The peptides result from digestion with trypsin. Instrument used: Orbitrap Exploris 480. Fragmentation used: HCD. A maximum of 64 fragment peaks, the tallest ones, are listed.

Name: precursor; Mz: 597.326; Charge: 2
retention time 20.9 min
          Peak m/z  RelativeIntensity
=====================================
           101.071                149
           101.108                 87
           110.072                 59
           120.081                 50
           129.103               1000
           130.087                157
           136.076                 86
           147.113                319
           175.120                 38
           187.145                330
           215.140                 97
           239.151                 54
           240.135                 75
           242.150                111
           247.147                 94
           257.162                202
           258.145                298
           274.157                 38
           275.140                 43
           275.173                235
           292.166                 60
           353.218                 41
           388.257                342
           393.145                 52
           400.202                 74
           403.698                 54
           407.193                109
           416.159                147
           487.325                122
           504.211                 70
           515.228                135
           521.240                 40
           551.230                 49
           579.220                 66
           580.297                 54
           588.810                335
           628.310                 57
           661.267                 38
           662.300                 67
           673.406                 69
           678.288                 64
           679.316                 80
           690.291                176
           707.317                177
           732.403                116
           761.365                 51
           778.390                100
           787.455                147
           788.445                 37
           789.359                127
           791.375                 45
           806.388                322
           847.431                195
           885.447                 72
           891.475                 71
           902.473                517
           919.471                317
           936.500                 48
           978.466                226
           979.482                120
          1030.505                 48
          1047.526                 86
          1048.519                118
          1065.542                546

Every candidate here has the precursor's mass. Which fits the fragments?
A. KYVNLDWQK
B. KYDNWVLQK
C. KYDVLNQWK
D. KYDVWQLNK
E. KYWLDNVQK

B; KYDNWVLQK. Count the b and y ions that match: 7 for A, 16 for B, 7 for C, 7 for D and 7 for E.

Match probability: 0.99
Peak labels:
Imm-Q	101.071
a1	101.108
y1-H2O	129.103
y1-NH3	130.087
Imm-Y	136.076
y1	147.113
internal-LQ	242.150
y2-H2O	257.162
y2-NH3	258.145
b2-H2O	274.157
b2-NH3	275.140
y2	275.173
b2	292.166
y3	388.257
internal-YDN	393.145
internal-NWV	400.202
b6^2+	403.698
b3	407.193
internal-DNW	416.159
y4	487.325
b4-NH3	504.211
internal-DNWV	515.228
b4	521.240
internal-YDNW	579.220
precursor-NH3^2+	588.810
y5	673.406
b5-NH3	690.291
b5	707.317
a6	778.390
y6	787.455
b6-NH3	789.359
b6	806.388
y7-NH3	885.447
a7	891.475
y7	902.473
b7	919.471
b8-NH3	1030.505
b8	1047.526
y8-NH3	1048.519
y8	1065.542